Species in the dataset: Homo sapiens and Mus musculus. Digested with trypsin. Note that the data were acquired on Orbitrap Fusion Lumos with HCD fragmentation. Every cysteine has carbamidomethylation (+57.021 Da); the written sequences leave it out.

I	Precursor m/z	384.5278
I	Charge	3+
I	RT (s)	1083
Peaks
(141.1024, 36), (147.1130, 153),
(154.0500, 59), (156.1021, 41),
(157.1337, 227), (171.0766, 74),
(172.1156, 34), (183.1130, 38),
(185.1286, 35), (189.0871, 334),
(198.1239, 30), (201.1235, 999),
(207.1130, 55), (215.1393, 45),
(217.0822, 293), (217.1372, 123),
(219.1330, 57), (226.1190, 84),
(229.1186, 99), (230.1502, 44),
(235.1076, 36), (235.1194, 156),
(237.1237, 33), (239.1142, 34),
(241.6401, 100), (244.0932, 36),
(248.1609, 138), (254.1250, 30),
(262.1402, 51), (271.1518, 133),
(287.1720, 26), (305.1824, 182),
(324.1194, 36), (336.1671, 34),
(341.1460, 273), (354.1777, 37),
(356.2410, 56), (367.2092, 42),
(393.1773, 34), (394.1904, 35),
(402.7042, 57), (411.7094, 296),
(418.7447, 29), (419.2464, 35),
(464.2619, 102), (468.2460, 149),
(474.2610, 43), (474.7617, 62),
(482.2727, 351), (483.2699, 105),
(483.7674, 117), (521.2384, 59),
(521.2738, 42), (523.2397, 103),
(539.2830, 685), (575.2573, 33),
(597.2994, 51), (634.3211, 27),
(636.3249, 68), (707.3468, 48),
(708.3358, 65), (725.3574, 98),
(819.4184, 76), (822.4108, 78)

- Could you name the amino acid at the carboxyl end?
  Lysine (K).

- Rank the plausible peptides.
  * SELPQDPHTK [confident, 99%]

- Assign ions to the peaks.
  482.27  y4
189.09  a2
411.71  y7²⁺
217.08  b2
341.15  int(PQD)
147.11  y1
468.25  int(ELPQ)
248.16  y2
464.26  y4-H2O
241.64  y4²⁺
725.36  y6
822.41  y7
708.34  y6-NH3
402.70  y7-H2O²⁺
597.30  y5
707.35  y6-H2O
230.15  y2-H2O
367.21  y3-H2O
354.18  y6-H2O²⁺
336.17  int(PHT)
575.26  int(PQDPH)